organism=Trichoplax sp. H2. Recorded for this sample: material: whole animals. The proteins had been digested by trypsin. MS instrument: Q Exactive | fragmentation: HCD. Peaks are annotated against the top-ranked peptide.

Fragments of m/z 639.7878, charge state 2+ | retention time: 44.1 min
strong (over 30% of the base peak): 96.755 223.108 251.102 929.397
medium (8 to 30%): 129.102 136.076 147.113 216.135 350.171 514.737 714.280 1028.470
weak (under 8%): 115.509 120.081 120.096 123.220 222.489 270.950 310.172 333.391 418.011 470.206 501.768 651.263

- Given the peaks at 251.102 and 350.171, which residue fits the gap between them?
  The gap equals 99.069 and corresponds to valine (V), which has a residue mass of 99.068.

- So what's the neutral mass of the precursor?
  The calculation (m/z − 1.00728) × 2 returns 1277.561 Da.

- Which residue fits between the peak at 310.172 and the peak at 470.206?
  The gap comes to 160.034. The residue that fits is cysteine (C) with carbamidomethylation, residue mass 160.031.

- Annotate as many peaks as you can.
  y1-H2O 129.102 | imm(Y) 136.076 | y1 147.113 | internal-SK 216.135 | a2 223.108 | b2 251.102 | y2 310.172 | b3 350.171 | y3 470.206 | y8^2 514.737 | y5 714.280 | y7 929.397 | y8 1028.470

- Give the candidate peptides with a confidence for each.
  SYVSKEDC(cam)YK (99%)

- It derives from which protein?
  DUF2278 family protein (TRIADDRAFT_52868, B3RMN7, Trichoplax adhaerens), residues 45 to 54.

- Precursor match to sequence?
  Theory gives m/z 639.7872; the error is then +1.0 ppm.

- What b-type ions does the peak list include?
  b2 and b3.